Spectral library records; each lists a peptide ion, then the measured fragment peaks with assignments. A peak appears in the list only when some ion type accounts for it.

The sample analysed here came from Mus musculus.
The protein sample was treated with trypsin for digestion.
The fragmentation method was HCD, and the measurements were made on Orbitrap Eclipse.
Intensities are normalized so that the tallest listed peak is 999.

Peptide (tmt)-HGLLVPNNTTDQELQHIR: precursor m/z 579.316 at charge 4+
110.071/66 (H immonium)
158.092/18 (y1-NH3+)
175.119/165 (y1+)
184.108/43 (internal PN-CO)
184.118/57 (b1++)
212.103/175 (internal PN)
212.629/41 (b2++)
216.098/23 (internal NT)
223.155/30 (internal HI-CO)
229.093/47 (internal NN)
230.170/186 (cleaved tag)
244.093/25 (internal DQ)
251.150/36 (internal HI)
258.108/17 (internal QE)
266.125/17 (internal QH)
269.171/85 (b3++)
271.176/18 (y2-NH3+)
288.203/99 (y2+)
312.130/16 (internal NNT-H2O)
325.713/56 (b4++)
326.146/75 (internal PNN)
330.141/15 (internal NNT)
339.234/37 (a1+)
367.229/141 (b1+)
373.135/22 (internal DQE)
379.209/38 (internal LQH)
408.235/57 (y3-NH3+)
424.251/476 (b2+)
425.261/207 (y3+)
427.194/27 (internal PNNT)
453.743/31 (y7-NH3++)
509.340/253 (a3+)
535.310/22 (y4-H2O+)
536.294/50 (y4-NH3+)
537.335/999 (b3+)
553.321/190 (y4+)
622.424/130 (a4+)
643.268/33 (internal PNNTTD)
649.377/23 (y5-NH3+)
650.419/622 (b4+)
666.405/198 (y5+)
721.492/45 (a5+)
749.487/124 (b5+)
777.436/22 (y6-H2O+)
778.424/17 (y6-NH3+)
795.447/155 (y6+)
889.456/15 (y15++)
905.495/18 (y7-H2O+)
906.480/108 (y7-NH3+)
923.505/209 (y7+)
1021.507/29 (y8-NH3+)
1038.532/174 (y8+)
1121.570/19 (y9-H2O+)
1122.558/25 (y9-NH3+)
1139.580/164 (y9+)
1240.627/76 (y10+)
1337.644/28 (y11-NH3+)
1354.669/62 (y11+)
1451.688/17 (y12-NH3+)
1468.712/31 (y12+)
ID confidence: 99%